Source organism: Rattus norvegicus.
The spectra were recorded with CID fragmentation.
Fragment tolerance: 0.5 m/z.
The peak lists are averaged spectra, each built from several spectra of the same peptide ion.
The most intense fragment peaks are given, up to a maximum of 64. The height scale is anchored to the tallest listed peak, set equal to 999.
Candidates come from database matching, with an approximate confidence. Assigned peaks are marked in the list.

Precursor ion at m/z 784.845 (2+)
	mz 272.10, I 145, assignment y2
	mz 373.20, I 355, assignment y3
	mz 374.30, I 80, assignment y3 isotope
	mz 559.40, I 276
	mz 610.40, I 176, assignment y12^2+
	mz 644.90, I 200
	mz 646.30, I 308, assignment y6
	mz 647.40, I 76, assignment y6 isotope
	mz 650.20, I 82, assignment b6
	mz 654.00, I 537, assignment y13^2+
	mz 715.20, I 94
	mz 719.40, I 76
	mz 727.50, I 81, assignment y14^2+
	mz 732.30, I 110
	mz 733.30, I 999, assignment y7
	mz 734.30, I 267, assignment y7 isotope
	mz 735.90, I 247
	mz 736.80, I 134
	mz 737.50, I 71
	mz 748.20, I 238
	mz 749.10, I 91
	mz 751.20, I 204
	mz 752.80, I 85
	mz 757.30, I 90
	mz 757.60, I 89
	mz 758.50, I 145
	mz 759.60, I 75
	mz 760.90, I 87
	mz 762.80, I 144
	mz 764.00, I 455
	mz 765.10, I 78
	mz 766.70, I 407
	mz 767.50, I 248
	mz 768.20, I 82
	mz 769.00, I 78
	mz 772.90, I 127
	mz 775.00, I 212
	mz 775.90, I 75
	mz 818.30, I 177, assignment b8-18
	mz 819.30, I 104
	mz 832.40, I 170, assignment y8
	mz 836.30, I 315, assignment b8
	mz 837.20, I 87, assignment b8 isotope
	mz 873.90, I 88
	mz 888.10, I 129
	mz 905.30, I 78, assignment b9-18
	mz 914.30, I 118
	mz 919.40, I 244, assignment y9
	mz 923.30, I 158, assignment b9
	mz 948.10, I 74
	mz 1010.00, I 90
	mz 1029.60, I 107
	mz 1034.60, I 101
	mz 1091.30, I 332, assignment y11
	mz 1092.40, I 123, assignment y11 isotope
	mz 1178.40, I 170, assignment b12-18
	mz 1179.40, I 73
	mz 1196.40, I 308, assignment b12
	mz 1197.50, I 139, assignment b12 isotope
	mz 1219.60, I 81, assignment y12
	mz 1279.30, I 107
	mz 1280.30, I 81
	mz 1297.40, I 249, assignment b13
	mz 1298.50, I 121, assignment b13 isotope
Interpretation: DFSQGDSVSSGETPR
Estimated confidence: 0.99
Next best: none in contention
Molecular formula: C63H97N19O28 | Theoretical neutral mass: 1567.6750 Da | Bonds covered: 10 of 14 | Protein match: RNA polymerase II-associated protein 3 (Rpap3, Q68FQ7) | Residues: 472-486 | Species: Rattus norvegicus